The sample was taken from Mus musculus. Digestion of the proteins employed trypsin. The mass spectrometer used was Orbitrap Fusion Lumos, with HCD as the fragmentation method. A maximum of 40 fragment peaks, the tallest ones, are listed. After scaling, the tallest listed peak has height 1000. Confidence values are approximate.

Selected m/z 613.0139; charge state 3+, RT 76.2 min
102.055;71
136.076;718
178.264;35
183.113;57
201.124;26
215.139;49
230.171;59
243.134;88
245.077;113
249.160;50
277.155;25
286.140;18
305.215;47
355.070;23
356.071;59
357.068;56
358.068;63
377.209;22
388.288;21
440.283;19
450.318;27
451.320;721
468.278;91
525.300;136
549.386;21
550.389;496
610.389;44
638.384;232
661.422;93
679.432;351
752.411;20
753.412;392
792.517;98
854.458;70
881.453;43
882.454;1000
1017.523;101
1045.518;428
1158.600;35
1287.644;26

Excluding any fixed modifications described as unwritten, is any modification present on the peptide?
Yes; a TMTpro tag on the N-terminus and a TMTpro tag on K10.

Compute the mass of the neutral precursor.
Taking the proton mass 1.00728 off the m/z and then multiplying by 3 gives 1836.020 Da.

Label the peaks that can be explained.
- y1 +K(tmtpro), 451.320
- y2 +V, 550.389
- y3 +E, 679.432
- y4 +L, 792.517
- b1 +(tmtpro)-Y, 468.278
- b2 +G, 525.300
- b3 +I, 638.384
- b4 +D, 753.412
- b5 +E, 882.454
- b6 +Y, 1045.518
- b7 +L, 1158.600
- b8 +E, 1287.644
- y3-H2O, 661.422
- a1, 440.283
- a3, 610.389
- a5, 854.458
- a6, 1017.523
- int. LE-CO, 215.139
- int. LE, 243.134
- int. DE, 245.077
- int. YL-CO, 249.160
- int. YL, 277.155
- int. GID, 286.140
- imm(E), 102.055
- imm(Y), 136.076
- tag ion, 305.215

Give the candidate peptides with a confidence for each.
#1 (tmtpro)-YGIDEYLEVK(tmtpro) | almost certain

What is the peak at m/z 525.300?
Peak m/z 525.300 -> b2: the first 2 residues (YG), charge 1+.

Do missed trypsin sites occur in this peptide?
No, none.

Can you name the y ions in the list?
y1, y2, y3 and y4.